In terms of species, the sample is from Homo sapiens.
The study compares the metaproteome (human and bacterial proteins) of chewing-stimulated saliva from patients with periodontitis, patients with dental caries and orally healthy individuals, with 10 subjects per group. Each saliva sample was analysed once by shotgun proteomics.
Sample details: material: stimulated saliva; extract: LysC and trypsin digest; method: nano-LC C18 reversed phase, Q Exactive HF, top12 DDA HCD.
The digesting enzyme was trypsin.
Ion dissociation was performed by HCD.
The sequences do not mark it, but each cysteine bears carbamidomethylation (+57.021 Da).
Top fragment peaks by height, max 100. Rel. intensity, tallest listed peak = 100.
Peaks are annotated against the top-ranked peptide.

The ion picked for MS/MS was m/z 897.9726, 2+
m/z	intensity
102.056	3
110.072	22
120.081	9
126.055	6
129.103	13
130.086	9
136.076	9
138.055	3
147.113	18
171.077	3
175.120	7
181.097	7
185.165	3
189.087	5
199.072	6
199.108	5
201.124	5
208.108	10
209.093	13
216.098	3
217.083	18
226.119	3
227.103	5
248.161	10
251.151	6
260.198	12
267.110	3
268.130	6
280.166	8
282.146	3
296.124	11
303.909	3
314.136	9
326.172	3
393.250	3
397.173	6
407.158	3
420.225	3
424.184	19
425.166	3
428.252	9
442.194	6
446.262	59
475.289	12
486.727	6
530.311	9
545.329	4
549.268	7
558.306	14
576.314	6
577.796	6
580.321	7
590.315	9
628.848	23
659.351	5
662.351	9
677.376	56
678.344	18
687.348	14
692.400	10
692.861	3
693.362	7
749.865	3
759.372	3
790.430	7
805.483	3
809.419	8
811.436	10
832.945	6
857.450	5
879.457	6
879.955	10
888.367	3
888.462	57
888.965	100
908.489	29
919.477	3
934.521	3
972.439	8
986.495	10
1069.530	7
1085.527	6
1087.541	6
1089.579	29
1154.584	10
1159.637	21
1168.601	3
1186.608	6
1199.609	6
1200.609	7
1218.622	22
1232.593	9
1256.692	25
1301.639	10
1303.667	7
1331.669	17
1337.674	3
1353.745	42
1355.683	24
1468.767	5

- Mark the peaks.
  - 102.06: a1
- 120.08: imm. F
- 129.10: y1-H2O
- 130.09: y1-NH3
- 147.11: y1
- 199.11: a2
- 209.09: b2-H2O
- 216.10: internal SQ
- 226.12: internal QP
- 227.10: b2
- 248.16: y2
- 296.12: b3-H2O
- 314.14: b3
- 420.23: internal QPPP
- 424.18: b4-H2O
- 425.17: b4-NH3
- 428.25: y4-H2O
- 442.19: b4
- 446.26: y4
- 545.33: y5
- 549.27: internal PPPQE
- 580.32: y10²⁺
- 628.85: y11²⁺
- 662.35: internal PPPQEI
- 677.38: y12²⁺
- 692.40: y6
- 805.48: y7
- 888.97: parent-H2O²⁺
- 934.52: y8
- 972.44: b9-H2O
- 1085.53: b10-H2O
- 1159.64: y10
- 1232.59: b11-H2O
- 1256.69: y11
- 1331.67: b12-H2O
- 1353.75: y12

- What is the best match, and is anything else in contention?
  Q[+0.9840]PSQPPPQEIFVPTTK 0.95

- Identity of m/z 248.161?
  The identity of the m/z 248.161 peak is y2: the last 2 residues (TK), charge 1+.

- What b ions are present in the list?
  b2, b3 and b4.